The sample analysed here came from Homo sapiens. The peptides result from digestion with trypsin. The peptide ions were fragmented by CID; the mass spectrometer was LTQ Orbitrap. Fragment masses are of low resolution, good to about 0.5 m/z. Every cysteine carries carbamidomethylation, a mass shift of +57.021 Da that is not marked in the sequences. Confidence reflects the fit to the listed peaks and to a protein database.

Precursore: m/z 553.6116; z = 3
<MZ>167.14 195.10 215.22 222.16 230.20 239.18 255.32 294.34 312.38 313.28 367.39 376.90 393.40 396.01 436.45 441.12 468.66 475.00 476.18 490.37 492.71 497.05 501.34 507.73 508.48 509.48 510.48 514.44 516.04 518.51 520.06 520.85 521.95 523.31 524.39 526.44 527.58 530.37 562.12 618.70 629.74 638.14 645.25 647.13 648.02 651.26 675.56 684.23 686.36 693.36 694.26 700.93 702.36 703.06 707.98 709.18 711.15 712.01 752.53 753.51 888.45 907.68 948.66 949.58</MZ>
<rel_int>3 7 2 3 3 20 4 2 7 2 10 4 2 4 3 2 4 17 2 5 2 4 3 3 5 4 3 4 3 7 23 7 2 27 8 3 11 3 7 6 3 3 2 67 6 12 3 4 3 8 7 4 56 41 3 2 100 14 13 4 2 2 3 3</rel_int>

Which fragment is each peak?
- 711.15: y13^2
- 647.13: y12^2
- 523.31: y4
- 520.06: y14^3
- 239.18: b2
- 475.00: y8^2
- 752.53: y6
- 651.26: y5
- 367.39: b3
- 693.36: b7-H2O
- 524.39: y4 isotope
- 518.51: y9^2
- 753.51: y6 isotope
- 948.66: y8

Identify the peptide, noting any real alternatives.
THQGLSSPVTKSFNR
Estimated confidence: 0.99

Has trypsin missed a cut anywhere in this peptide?
Cleavage was missed after K11, for a total of 1.

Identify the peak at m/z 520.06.
The peak at m/z 520.06 comes from y14^3, that is, the last 14 residues (HQGLSSPVTKSFNR), charge 3+.